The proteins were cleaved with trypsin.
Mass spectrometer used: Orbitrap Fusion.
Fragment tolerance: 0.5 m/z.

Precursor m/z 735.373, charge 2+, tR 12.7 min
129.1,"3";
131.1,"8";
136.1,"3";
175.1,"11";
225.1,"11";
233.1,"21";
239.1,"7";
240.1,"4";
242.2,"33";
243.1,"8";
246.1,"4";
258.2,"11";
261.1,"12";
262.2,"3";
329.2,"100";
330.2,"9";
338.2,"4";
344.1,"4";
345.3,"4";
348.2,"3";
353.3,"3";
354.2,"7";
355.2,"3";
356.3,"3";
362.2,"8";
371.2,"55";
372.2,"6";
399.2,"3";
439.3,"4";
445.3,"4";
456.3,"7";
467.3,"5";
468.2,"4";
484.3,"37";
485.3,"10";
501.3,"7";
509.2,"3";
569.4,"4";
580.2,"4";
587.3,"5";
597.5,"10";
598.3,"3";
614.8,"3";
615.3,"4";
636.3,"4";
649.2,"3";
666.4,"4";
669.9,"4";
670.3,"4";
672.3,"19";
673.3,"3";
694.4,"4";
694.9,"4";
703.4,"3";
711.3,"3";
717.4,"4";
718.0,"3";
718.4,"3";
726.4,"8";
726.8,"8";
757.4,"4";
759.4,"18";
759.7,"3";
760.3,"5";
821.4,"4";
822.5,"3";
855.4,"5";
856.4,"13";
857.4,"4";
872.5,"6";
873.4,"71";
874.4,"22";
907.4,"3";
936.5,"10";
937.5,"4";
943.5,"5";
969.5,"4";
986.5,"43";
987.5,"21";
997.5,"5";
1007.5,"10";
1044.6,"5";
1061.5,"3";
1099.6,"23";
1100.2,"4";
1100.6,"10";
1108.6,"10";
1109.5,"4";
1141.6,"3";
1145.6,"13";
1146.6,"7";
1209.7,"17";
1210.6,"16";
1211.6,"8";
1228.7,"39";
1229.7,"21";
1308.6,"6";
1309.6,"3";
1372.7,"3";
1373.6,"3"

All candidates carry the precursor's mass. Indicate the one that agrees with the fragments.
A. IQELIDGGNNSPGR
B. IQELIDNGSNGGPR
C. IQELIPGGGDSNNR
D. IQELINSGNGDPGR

Answer: D, IQELINSGNGDPGR. Count the b and y ions that match: 12 for A, 13 for B, 11 for C and 19 for D.

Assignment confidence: very high
Fragment annotation: 175.1 is y1 | 225.1 is b2-NH3 | 242.2 is b2 | 329.2 is y3 | 353.3 is b3-H2O | 354.2 is b3-NH3 | 371.2 is b3 | 372.2 is b3 13C | 456.3 is a4 | 467.3 is b4-NH3 | 484.3 is b4 | 485.3 is b4 13C | 501.3 is y5 | 569.4 is a5 | 597.5 is b5 | 614.8 is y12++ | 615.3 is y6 | 672.3 is y7 | 673.3 is y7 13C | 694.4 is b6-NH3 | 759.4 is y8 | 856.4 is y9-NH3 | 857.4 is y9-NH3 13C | 873.4 is y9 | 874.4 is y9 13C | 986.5 is y10 | 987.5 is y10 13C | 1099.6 is y11 | 1141.6 is b11 | 1228.7 is y12 | 1229.7 is y12 13C